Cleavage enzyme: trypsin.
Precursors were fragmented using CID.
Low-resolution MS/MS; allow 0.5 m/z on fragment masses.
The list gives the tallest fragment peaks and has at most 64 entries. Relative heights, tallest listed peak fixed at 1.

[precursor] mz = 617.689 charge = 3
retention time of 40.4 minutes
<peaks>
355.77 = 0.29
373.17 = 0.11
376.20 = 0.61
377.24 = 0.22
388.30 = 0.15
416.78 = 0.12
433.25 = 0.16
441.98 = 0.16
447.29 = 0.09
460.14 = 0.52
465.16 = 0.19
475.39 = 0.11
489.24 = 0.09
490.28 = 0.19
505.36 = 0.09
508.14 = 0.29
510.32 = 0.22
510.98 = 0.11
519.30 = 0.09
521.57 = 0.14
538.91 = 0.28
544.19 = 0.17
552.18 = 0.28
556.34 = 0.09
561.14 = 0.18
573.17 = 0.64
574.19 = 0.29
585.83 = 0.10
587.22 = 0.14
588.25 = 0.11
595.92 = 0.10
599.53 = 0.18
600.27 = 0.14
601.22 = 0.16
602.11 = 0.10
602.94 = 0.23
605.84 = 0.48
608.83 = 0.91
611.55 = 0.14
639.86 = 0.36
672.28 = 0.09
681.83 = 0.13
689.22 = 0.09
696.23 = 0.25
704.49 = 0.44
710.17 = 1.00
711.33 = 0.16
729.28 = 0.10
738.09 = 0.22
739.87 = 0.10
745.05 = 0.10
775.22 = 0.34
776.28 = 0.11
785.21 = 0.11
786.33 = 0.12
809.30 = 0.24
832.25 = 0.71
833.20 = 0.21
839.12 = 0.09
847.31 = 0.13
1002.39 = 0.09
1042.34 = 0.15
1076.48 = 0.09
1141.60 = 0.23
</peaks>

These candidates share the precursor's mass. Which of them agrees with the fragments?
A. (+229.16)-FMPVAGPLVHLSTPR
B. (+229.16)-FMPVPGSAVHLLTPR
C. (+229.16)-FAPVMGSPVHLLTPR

It is A, (+229.16)-FMPVAGPLVHLSTPR. Number of matched b and y ions: 22 for A, 10 for B and 11 for C.

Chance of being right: 99%
Explained peaks:
373.17 y3
460.14 y4
465.16 b7++
508.14 b2
510.32 y9++
521.57 b8++
538.91 y10++
573.17 y5
587.22 b3-H2O
639.86 b10++
672.28 y13++
696.23 b11++
704.49 b4
710.17 y6
711.33 y6 iso1
738.09 y14++
739.87 b12++
775.22 b5
776.28 b5 iso1
809.30 y7
832.25 b6
833.20 b6 iso1
839.12 b14++
1042.34 b8
1076.48 y10
1141.60 b9